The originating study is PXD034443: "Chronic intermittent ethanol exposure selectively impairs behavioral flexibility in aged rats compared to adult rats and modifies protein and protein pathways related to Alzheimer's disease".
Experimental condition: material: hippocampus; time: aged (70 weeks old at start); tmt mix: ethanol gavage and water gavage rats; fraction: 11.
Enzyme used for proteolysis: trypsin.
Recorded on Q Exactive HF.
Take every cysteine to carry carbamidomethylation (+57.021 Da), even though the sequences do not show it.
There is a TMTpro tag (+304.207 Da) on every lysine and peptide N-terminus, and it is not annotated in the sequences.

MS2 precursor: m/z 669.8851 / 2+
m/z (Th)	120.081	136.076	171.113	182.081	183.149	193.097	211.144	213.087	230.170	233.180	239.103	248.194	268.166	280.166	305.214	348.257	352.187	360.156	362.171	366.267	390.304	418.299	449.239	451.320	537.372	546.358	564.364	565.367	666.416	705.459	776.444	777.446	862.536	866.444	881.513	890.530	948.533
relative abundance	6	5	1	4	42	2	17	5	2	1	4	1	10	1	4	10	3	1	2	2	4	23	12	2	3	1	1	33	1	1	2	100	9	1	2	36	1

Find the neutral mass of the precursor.
In daltons, 1337.756, from (m/z − 1.00728) × 2.

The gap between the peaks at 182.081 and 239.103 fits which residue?
For a gap of 57.022, the match is glycine (G), with residue mass 57.021.

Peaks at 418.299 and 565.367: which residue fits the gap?
The match is phenylalanine (F): gap 147.068, residue mass 147.068.

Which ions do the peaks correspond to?
182.081 -> y1; 239.103 -> y2; 352.187 -> y3; 449.239 -> y4; 418.299 -> b1; 565.367 -> b2; 777.446 -> b4; 890.530 -> b5; 390.304 -> a1; 537.372 -> a2; 862.536 -> a5; 171.113 -> int(IG); 183.149 -> int(IP-CO); 211.144 -> int(IP); 213.087 -> int(PD); 268.166 -> int(PIG); 360.156 -> int(FPD); 120.081 -> imm. F; 136.076 -> imm. Y; 305.214 -> intact tag

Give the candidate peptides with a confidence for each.
1. LFPDIPIGY (99%)